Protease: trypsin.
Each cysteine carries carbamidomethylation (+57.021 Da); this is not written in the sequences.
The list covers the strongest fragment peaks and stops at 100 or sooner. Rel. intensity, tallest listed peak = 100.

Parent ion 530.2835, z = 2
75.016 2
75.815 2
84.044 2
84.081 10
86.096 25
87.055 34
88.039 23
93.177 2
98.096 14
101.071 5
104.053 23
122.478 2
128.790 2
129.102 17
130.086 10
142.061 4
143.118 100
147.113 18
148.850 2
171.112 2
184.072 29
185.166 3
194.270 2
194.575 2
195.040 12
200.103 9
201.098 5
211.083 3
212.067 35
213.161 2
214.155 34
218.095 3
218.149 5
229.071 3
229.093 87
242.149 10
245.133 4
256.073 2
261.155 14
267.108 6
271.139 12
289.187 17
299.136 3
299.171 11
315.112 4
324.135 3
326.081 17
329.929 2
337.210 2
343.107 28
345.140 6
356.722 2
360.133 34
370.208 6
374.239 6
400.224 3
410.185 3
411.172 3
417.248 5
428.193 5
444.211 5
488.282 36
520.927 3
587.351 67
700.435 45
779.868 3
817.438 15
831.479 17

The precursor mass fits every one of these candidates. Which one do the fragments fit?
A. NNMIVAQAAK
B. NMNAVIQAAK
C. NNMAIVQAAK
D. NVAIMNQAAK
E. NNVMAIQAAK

NNMIVAQAAK, listed as A. Ion types: b and y; matched: 10 for A, 6 for B, 8 for C, 4 for D and 6 for E.

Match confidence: 99%
Identified fragments: 84.044 [imm. Q-NH3]; 84.081 [imm. K-NH3]; 86.096 [imm. L/I]; 87.055 [a1]; 101.071 [imm. Q]; 104.053 [imm. M]; 129.102 [y1-H2O]; 130.086 [y1-NH3]; 143.118 [internal VA-CO]; 147.113 [y1]; 171.112 [internal VA]; 185.166 [internal IV-CO]; 200.103 [internal AQ]; 201.098 [a2]; 211.083 [b2-H2O]; 212.067 [b2-NH3]; 213.161 [internal IV]; 218.149 [y2]; 229.093 [b2]; 245.133 [internal MI]; 271.139 [internal AQA]; 289.187 [y3]; 299.171 [internal VAQ]; 343.107 [b3-NH3]; 360.133 [b3]; 370.208 [internal VAQA]; 417.248 [y4]; 488.282 [y5]; 587.351 [y6]; 700.435 [y7]; 831.479 [y8]